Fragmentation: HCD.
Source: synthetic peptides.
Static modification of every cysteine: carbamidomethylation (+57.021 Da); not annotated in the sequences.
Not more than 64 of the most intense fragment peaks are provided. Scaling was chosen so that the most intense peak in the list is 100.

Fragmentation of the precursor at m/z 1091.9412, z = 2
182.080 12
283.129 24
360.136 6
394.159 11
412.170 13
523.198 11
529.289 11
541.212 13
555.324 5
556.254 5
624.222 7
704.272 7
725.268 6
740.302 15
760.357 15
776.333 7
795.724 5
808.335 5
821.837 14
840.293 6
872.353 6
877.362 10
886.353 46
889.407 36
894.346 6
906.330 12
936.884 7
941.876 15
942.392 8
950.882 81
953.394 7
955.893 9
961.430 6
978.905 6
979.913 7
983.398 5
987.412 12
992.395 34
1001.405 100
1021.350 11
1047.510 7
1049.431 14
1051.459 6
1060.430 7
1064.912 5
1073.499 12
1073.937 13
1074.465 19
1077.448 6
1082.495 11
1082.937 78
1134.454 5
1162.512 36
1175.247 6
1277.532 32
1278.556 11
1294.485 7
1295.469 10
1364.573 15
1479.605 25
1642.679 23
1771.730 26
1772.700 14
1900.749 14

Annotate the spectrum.
1001.405 → b16++
950.882 → b15++
1082.937 → precursor-H2O++
886.353 → b14++
889.407 → b7+
1162.512 → b9+
992.395 → b16-H2O++
1277.532 → b10+
1771.730 → b14+
1479.605 → b12+
283.129 → y2+
1642.679 → b13+
1364.573 → b11+
740.302 → b12++
760.357 → b6+
941.876 → b15-H2O++
1049.431 → b8+
821.837 → b13++
1900.749 → b15+
412.170 → y3+
541.212 → y4+
182.080 → y1+
906.330 → y7+
523.198 → y4-H2O+
1021.350 → y8+
529.289 → b4+
394.159 → y3-H2O+
877.362 → b14-H2O++
704.272 → y5+
1294.485 → y10+
1134.454 → y9+

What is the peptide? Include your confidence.
1) LCVRCAECLDSDYEETY (prob. 99%)

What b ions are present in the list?
b4, b6, b7, b8, b9, b10, b11, b12, b13, b14, b15 and b16.

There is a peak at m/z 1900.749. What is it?
The identity of the m/z 1900.749 peak is b15+: the first 15 residues (LCVRCAECLDSDYEE), charge 1+.

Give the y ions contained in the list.
y1, y2, y3, y4, y5, y7, y8, y9 and y10.